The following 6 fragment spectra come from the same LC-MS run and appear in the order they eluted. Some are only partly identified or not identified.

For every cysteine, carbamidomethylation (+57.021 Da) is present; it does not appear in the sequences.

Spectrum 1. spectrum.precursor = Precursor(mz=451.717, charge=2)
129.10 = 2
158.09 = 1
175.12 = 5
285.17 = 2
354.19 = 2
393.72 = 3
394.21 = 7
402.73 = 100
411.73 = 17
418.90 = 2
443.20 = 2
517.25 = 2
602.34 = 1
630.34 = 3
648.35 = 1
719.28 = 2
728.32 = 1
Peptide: RGACPDAR [toss-up, 40%]
Peak assignments:
| m/z | ion |
|---|---|
| 175.12 | y1 |
| 285.17 | b3 |
| 728.32 | b7 |
| 158.09 | y1-NH3 |
| 443.20 | precursor-NH3(2+) |

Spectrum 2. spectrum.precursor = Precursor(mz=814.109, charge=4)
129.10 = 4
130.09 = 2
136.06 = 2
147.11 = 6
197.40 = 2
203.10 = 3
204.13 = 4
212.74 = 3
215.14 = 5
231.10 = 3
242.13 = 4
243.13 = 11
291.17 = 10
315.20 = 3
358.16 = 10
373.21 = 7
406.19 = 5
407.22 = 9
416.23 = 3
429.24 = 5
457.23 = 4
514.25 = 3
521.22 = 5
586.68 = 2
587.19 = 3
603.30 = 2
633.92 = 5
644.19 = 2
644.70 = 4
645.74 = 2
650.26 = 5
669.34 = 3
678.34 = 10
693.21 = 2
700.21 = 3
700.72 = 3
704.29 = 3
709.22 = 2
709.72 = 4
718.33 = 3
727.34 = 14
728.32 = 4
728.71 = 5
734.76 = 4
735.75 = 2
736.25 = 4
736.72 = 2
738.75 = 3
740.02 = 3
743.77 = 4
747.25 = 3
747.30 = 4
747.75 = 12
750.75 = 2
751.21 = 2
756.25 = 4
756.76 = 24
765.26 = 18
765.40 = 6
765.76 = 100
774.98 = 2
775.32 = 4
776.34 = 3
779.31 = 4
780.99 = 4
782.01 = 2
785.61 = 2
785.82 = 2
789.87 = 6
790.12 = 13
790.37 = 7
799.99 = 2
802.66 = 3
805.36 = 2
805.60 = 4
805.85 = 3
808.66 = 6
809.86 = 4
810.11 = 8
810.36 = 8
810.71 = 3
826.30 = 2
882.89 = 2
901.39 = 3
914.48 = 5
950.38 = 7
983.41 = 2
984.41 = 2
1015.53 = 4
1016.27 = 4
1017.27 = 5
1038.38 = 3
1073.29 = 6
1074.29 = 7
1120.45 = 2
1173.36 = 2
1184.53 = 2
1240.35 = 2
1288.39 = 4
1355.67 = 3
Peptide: TEEERT(ph)PNHDGGKHTEPNETTPLTEPEK [likely, 65%] or T(ph)EEERTPNHDGGKHTEPNETTPLTEPEK [long shot, 15%] or TEEERTPNHDGGKHT(ph)EPNETTPLTEPEK [long shot, 10%]
Localization is not certain.
Source protein: Neural cell adhesion molecule 1 (NCAM1, P13591)
Taxon: Homo sapiens
Peak assignments for the leading candidate:
| m/z | ion |
|---|---|
| 147.11 | y1 |
| 373.21 | y3 |
| 603.30 | y5 |
| 407.22 | y7(2+) |
| 914.48 | y8 |
| 1015.53 | y9 |
| 1355.67 | y12 |
| 678.34 | y12(2+) |
| 231.10 | b2 |
| 826.30 | b6 |
| 129.10 | y1-H2O |
| 130.09 | y1-NH3 |
| 669.34 | y12-H2O(2+) |
| 728.32 | b6-H3PO4 |
| 203.10 | a2 |
| 809.86 | precursor-NH3(4+) |
| 810.11 | precursor-NH3(4+) iso1 |
| 810.36 | precursor-NH3(4+) iso2 |

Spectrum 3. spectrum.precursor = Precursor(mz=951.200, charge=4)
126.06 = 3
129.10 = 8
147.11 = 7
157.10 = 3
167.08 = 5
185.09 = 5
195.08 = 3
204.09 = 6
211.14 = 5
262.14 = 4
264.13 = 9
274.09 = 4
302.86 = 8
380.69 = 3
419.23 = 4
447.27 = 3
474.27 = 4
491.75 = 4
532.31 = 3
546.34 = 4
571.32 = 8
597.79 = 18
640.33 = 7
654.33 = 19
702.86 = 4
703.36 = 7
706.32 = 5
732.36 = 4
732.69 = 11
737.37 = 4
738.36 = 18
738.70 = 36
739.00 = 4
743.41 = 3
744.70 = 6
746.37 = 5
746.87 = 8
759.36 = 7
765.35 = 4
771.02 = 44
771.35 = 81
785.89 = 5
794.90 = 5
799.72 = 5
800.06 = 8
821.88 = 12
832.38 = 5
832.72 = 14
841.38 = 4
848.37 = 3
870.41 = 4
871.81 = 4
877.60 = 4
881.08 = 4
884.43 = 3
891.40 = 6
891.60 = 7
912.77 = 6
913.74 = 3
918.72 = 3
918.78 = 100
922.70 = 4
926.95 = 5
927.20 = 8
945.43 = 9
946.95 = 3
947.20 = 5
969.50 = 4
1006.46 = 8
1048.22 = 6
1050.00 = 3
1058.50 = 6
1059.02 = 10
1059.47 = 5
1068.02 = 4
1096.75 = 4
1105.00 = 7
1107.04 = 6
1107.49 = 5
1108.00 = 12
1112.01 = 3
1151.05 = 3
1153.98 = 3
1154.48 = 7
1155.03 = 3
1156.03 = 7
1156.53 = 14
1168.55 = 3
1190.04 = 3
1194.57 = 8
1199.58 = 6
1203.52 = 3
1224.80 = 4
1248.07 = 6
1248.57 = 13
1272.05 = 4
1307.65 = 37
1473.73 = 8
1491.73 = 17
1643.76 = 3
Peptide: VKEVHDELEDLPSPPPPLS(ph)PPPTTS(ph)PHKQTEDK [likely, 65%] or VKEVHDELEDLPSPPPPLS(ph)PPPTT(ph)SPHKQTEDK [long shot, 10%] or VKEVHDELEDLPSPPPPLS(ph)PPPT(ph)TSPHKQTEDK [long shot, 5%]
Localization is not certain.
Source protein: Gephyrin (GPHN, Q9NQX3)
Taxon: Homo sapiens
Peak assignments for the leading candidate:
| m/z | ion |
|---|---|
| 147.11 | y1 |
| 262.14 | y2 |
| 491.75 | y8(2+) |
| 821.88 | y14(2+) |
| 706.32 | y18(3+) |
| 1107.49 | y19(2+) |
| 1156.03 | y20(2+) |
| 771.02 | y20(3+) |
| 1248.07 | y22(2+) |
| 832.38 | y22(3+) |
| 1194.57 | b10 |
| 597.79 | b10(2+) |
| 1307.65 | b11 |
| 654.33 | b11(2+) |
| 702.86 | b12(2+) |
| 1491.73 | b13 |
| 746.37 | b13(2+) |
| 794.90 | b14(2+) |
| 129.10 | y1-H2O |
| 1058.50 | y19-H3PO4(2+) |
| 1107.04 | y20-H3PO4(2+) |
| 211.14 | b2-NH3 |
| 1473.73 | b13-H2O |
| 737.37 | b13-H2O(2+) |
| 785.89 | b14-H2O(2+) |
| 946.95 | precursor-NH3(4+) |
| 746.87 | b13(2+) iso1 |
| 771.35 | y20(3+) iso1 |
| 947.20 | precursor-NH3(4+) iso1 |
| 1108.00 | y19(2+) iso1 |
| 1156.53 | y20(2+) iso1 |
| 1248.57 | y22(2+) iso1 |

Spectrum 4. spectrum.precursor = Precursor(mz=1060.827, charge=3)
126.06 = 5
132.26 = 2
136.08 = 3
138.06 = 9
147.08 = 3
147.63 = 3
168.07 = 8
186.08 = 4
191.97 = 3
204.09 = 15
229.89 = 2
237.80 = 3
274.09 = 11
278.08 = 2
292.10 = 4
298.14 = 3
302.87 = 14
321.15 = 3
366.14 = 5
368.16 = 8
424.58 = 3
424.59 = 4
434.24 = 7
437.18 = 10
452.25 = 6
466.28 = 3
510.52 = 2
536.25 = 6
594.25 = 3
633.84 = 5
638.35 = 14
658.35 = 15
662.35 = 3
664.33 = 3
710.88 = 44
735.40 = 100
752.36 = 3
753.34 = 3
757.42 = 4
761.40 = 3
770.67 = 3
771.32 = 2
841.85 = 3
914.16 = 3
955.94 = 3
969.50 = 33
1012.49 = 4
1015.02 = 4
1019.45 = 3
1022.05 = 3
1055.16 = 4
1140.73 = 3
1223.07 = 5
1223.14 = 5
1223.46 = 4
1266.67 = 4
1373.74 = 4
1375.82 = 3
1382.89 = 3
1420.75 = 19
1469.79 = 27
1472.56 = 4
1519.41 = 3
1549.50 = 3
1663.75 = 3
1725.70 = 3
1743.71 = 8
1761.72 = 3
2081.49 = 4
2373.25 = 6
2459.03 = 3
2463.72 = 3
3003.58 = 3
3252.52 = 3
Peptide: ENGHVTISES(ph)PEELGTPGPSLPDVPGIESR [long shot, 25%] or ENGHVT(ph)ISESPEELGTPGPSLPDVPGIESR [long shot, 15%] or ENGHVTIS(ph)ESPEELGTPGPSLPDVPGIESR [long shot, 15%]
Localization is not certain.
Peak assignments for the leading candidate:
| m/z | ion |
|---|---|
| 658.35 | y6 |
| 757.42 | y7 |
| 969.50 | y9 |
| 1266.67 | y12 |
| 633.84 | y12(2+) |
| 662.35 | y13(2+) |
| 1420.75 | y14 |
| 710.88 | y14(2+) |
| 761.40 | y15(2+) |
| 1015.02 | y20-H2O(2+) |
| 1472.56 | b13-NH3 |
| 1743.71 | b16-NH3 |
| 1055.16 | precursor-NH3(3+) |
| 452.25 | PGPSL internal |

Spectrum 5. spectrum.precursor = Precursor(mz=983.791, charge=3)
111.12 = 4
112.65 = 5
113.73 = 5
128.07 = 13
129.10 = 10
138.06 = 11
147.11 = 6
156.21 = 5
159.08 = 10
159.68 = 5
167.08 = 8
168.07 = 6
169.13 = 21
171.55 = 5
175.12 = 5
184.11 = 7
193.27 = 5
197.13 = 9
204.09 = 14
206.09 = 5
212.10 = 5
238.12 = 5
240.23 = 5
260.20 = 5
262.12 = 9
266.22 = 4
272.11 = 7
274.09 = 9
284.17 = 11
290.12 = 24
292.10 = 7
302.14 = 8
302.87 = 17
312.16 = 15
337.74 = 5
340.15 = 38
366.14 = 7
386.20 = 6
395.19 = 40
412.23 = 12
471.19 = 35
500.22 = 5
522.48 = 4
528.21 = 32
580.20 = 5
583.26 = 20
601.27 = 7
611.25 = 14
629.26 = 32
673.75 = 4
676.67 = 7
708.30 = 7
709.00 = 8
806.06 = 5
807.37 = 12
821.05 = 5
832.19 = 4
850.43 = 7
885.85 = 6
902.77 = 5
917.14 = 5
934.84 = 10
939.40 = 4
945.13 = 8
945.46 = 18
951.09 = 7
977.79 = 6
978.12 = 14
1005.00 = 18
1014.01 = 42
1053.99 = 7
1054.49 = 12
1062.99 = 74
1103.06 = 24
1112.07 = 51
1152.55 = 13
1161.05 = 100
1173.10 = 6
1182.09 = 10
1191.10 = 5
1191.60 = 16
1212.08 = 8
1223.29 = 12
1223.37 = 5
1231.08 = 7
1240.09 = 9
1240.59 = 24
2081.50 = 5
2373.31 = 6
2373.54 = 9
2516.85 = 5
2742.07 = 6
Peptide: (pyro)-QDIMGTPVPETTLYHTFQQS(ph)SLQHK [long shot, 35%] or (pyro)-QDIMGTPVPETTLYHTFQQSS(ph)LQHK [long shot, 30%] or (pyro)-QDIMGTPVPETTLYHT(ph)FQQSSLQHK [long shot, 15%] or (pyro)-QDIMGTPVPETT(ph)LYHTFQQSSLQHK [long shot, 5%]
Localization is not certain.
Source protein: Connector enhancer of kinase suppressor of ras 2 (CNKSR2, Q8WXI2)
Taxon: Homo sapiens
Peak assignments for the leading candidate:
| m/z | ion |
|---|---|
| 147.11 | y1 |
| 284.17 | y2 |
| 412.23 | y3 |
| 1062.99 | y17(2+) |
| 1161.05 | y19(2+) |
| 1240.09 | y21(2+) |
| 340.15 | b3 |
| 471.19 | b4 |
| 528.21 | b5 |
| 629.26 | b6 |
| 129.10 | y1-H2O |
| 583.26 | y9-NH3(2+) |
| 850.43 | y14-H3PO4(2+) |
| 1014.01 | y17-H3PO4(2+) |
| 1053.99 | y17-H2O(2+) |
| 1054.49 | y17-NH3(2+) |
| 1112.07 | y19-H3PO4(2+) |
| 1152.55 | y19-NH3(2+) |
| 1191.10 | y21-H3PO4(2+) |
| 1231.08 | y21-H2O(2+) |
| 611.25 | b6-H2O |
| 708.30 | b7-H2O |
| 807.37 | b8-H2O |
| 312.16 | a3 |
| 500.22 | a5 |
| 601.27 | a6 |
| 977.79 | precursor-H2O(3+) |
| 978.12 | precursor-NH3(3+) |
| 159.08 | GT internal |
| 169.13 | PV-CO internal |
| 197.13 | PV internal |
| 272.11 | MGT-H2O internal |
| 290.12 | MGT internal |
| 1240.59 | y21(2+) iso1 |

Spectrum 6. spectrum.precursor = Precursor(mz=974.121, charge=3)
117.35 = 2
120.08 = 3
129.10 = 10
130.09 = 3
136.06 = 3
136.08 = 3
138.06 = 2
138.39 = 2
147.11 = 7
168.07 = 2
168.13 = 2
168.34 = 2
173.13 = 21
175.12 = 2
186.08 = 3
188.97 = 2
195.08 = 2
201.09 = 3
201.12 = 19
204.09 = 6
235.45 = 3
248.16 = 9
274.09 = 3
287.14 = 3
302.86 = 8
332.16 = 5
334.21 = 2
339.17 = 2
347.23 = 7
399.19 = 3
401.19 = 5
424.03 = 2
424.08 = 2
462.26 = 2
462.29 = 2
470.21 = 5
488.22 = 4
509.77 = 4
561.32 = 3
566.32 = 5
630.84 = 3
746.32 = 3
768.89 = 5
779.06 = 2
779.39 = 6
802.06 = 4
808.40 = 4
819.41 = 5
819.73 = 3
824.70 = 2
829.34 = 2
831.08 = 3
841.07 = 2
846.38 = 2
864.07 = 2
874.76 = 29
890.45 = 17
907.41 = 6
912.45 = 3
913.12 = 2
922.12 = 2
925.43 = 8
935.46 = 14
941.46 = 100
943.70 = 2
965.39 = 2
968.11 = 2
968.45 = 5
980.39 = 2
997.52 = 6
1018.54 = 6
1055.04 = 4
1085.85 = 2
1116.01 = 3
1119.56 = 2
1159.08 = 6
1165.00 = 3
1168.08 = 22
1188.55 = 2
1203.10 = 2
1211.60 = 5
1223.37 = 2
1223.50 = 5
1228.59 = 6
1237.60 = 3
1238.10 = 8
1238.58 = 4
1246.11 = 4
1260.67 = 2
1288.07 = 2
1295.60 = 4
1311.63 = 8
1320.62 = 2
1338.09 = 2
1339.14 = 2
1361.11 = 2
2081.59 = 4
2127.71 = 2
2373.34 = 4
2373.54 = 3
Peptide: SLMS(ph)SPEDLTKDFEELKAEEVDVTK [very likely, 85%] or SLMSS(ph)PEDLTKDFEELKAEEVDVTK [long shot, 10%]
Localization is not certain.
Formula: C122H199N28O50PS
Theoretical neutral mass: 2919.3348 Da
Bonds covered: 18 of 24
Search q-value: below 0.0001
Source protein: Microtubule-associated protein 1B (MAP1B, P46821)
Taxon: Homo sapiens
Peak assignments for the leading candidate:
| m/z | ion |
|---|---|
| 147.11 | y1 |
| 248.16 | y2 |
| 347.23 | y3 |
| 462.26 | y4 |
| 561.32 | y5 |
| 819.41 | y7 |
| 890.45 | y8 |
| 1018.54 | y9 |
| 509.77 | y9(2+) |
| 566.32 | y10(2+) |
| 1260.67 | y11 |
| 630.84 | y11(2+) |
| 768.89 | y13(2+) |
| 997.52 | y17(2+) |
| 1055.04 | y18(2+) |
| 1119.56 | y19(2+) |
| 1168.08 | y20(2+) |
| 1211.60 | y21(2+) |
| 907.41 | y23(3+) |
| 201.12 | b2 |
| 332.16 | b3 |
| 129.10 | y1-H2O |
| 130.09 | y1-NH3 |
| 1159.08 | y20-H2O(2+) |
| 1203.10 | y21-NH3(2+) |
| 1246.11 | y22-H3PO4(2+) |
| 1311.63 | y23-H3PO4(2+) |
| 401.19 | b4-H3PO4 |
| 488.22 | b5-H3PO4 |
| 829.34 | b8-H3PO4 |
| 846.38 | b15-H3PO4(2+) |
| 1238.58 | b22-H3PO4(2+) |
| 173.13 | a2 |
| 941.46 | precursor-H3PO4(3+) |
| 968.11 | precursor-H2O(3+) |
| 968.45 | precursor-NH3(3+) |
| 201.09 | AE internal |
| 120.08 | imm(F) |

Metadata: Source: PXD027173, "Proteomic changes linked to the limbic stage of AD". Sample species: Homo sapiens. Experimental condition: material: brain tissue, entorhinal cortex; clinical group: Alzheimer's disease (Braak stage III-IV); extract: Fe(III)-IMAC phosphopeptide enrichment. Protease for the digest: trypsin. Measured on Q Exactive HF (HCD).